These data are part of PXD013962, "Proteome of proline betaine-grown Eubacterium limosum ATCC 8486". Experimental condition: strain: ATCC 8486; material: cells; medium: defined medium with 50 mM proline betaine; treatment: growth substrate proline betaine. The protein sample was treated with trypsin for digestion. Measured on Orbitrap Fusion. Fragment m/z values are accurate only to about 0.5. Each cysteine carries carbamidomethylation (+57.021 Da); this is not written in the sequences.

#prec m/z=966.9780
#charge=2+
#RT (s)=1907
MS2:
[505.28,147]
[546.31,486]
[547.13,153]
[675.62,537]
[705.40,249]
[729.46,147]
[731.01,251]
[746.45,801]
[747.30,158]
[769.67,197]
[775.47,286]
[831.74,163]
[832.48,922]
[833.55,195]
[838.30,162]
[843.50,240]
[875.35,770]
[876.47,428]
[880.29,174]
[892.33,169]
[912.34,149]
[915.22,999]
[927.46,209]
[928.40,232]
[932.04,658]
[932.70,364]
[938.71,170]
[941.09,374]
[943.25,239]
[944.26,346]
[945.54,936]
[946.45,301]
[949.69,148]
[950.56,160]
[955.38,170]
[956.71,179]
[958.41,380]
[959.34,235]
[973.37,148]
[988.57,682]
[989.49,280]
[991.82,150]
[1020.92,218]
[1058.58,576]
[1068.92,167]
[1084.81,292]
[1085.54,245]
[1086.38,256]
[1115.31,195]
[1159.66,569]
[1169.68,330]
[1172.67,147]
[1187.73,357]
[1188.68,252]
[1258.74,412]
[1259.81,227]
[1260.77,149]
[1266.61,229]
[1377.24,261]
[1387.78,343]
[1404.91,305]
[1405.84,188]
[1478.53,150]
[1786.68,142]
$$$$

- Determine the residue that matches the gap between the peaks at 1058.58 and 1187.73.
  The step is 129.15; glutamate (E) has residue mass 129.04 and matches it.

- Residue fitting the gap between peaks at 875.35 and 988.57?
  Peak-to-peak difference 113.22; matches leucine or isoleucine (L/I), residue mass 113.08.

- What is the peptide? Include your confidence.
  SSQLLSDTLLEAEQNER
Estimated confidence: firm

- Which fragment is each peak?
  546.31 -> y4 | 547.13 -> y4 M+1 | 729.46 -> y6-NH3 | 746.45 -> y6 | 747.30 -> y6 M+1 | 832.48 -> b8 | 833.55 -> b8 M+1 | 875.35 -> y7 | 876.47 -> y7 M+1 | 880.29 -> y15 2+ | 927.46 -> b9-H2O | 945.54 -> b9 | 946.45 -> b9 M+1 | 958.41 -> parent-H2O 2+ | 988.57 -> y8 | 989.49 -> y8 M+1 | 1058.58 -> b10 | 1169.68 -> b11-H2O | 1187.73 -> b11 | 1188.68 -> b11 M+1 | 1258.74 -> b12 | 1259.81 -> b12 M+1 | 1387.78 -> b13 | 1404.91 -> y12 | 1405.84 -> y12 M+1

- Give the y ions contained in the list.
  y4, y6, y7, y8, y12 and y15.

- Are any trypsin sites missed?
  No.